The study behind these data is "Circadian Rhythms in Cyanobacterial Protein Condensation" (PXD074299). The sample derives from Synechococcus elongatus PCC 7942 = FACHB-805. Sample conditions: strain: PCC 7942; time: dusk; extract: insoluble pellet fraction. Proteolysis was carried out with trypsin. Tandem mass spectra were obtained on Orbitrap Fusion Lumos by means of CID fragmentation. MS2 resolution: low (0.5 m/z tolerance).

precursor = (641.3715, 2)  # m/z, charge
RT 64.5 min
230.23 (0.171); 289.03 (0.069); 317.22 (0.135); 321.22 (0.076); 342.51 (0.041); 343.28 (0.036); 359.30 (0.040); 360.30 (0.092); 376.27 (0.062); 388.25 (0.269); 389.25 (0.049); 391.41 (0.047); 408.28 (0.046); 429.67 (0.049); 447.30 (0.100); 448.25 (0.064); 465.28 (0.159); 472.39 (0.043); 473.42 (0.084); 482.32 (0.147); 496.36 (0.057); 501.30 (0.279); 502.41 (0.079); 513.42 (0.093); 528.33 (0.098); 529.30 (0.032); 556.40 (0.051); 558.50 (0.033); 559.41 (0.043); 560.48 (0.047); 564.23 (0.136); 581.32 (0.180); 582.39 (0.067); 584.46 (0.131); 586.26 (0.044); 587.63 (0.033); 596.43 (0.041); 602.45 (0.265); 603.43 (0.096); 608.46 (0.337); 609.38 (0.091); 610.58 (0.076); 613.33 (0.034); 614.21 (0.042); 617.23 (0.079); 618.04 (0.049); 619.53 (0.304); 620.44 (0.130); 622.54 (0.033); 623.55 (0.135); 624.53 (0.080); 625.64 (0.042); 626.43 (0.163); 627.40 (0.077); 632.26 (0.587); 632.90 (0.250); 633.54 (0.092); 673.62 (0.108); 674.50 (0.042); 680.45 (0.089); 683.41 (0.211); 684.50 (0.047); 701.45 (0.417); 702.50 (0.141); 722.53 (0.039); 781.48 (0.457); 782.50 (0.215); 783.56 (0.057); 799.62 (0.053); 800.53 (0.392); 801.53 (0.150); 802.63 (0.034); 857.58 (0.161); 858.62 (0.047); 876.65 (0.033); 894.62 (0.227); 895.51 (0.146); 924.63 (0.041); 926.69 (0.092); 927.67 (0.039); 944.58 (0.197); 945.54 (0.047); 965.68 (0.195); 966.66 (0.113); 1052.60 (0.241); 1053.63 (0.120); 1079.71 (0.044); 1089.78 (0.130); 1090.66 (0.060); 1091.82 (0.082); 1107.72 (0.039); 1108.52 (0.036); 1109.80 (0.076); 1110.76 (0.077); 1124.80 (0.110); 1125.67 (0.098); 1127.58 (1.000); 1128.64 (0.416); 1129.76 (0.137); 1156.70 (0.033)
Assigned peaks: 632.26 precursor-H2O²⁺; 781.48 y7; 701.45 b5; 800.53 b6; 501.30 b3; 388.25 b2; 602.45 b4; 894.62 y8; 683.41 b5-H2O; 944.58 b8; 965.68 y9; 581.32 y5; 857.58 b7; 465.28 y4-NH3; 801.53 b6 13C; 482.32 y4; 895.51 y8 13C; 702.50 b5 13C; 317.22 b1; 584.46 b4-H2O; 966.66 y9 13C; 603.43 b4 13C; 926.69 b8-H2O; 360.30 a2; 680.45 y6; 473.42 a3; 502.41 b3 13C; 321.22 y2-NH3; 582.39 y5 13C; 389.25 b2 13C; 858.62 b7 13C; 945.54 b8 13C; 684.50 b5-H2O 13C; 408.28 y3-NH3; 1079.71 a9; 927.67 b8-H2O 13C; 1107.72 b9
Peptide: [TMT6plex]-SAITVVGSYR
Confidence in the match: 99%
Competing matches: none
Chemical formula: C54[13C]4H97N14[15N]O17; Calculated monoisotopic mass: 1280.7291 Da; Matched intensity: 47%; Cleavages seen: 9 of 9; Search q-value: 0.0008; Protein's organism: Synechococcus elongatus; Measured neutral mass: 1280.728 Da; Termini: one end was not made by the enzyme; Order not shown by the fragments: none